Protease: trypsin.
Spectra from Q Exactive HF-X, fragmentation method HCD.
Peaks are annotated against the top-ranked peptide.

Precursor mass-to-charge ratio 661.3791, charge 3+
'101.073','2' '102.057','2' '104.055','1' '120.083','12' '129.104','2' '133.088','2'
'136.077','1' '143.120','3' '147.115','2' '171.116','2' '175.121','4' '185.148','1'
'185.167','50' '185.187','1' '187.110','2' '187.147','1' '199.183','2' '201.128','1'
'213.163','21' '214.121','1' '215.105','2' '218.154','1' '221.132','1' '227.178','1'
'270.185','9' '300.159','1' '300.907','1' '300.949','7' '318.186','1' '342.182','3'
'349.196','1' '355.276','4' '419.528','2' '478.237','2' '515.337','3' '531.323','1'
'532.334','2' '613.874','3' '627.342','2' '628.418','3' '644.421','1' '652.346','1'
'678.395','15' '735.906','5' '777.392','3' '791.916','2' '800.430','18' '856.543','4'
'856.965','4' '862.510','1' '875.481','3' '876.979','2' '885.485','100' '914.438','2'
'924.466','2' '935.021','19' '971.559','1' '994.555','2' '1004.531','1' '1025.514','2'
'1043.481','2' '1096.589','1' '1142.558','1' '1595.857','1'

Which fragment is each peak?
175.121 -> y1 | 515.337 -> y4 | 628.418 -> y5 | 856.543 -> y7 | 971.559 -> y8 | 613.874 -> y10^2 | 678.395 -> y11^2 | 735.906 -> y12^2 | 800.430 -> y13^2 | 885.485 -> y15^2 | 935.021 -> y16^2 | 213.163 -> b2 | 270.185 -> b3 | 627.342 -> b6 | 791.916 -> y13-NH3^2 | 876.979 -> y15-NH3^2 | 185.167 -> a2 | 143.120 -> int GI-CO | 171.116 -> int GI | 187.110 -> int VD-CO | 199.183 -> int LI-CO | 215.105 -> int VD | 227.178 -> int LI | 300.159 -> int GIE | 102.057 -> E immonium

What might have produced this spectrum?
IVGIEDERVDEVLNLIR (0.99)

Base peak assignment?
The identity of the m/z 885.485 peak is y15^2: the last 15 residues (GIEDERVDEVLNLIR), charge 2+.

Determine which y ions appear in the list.
y1, y4, y5, y7, y8, y10, y11, y12, y13, y15 and y16.

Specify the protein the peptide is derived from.
Cyclic-di-AMP receptor (CKN69_07375, A0A4R9CJ64, Carnobacterium divergens), residues 45 to 61.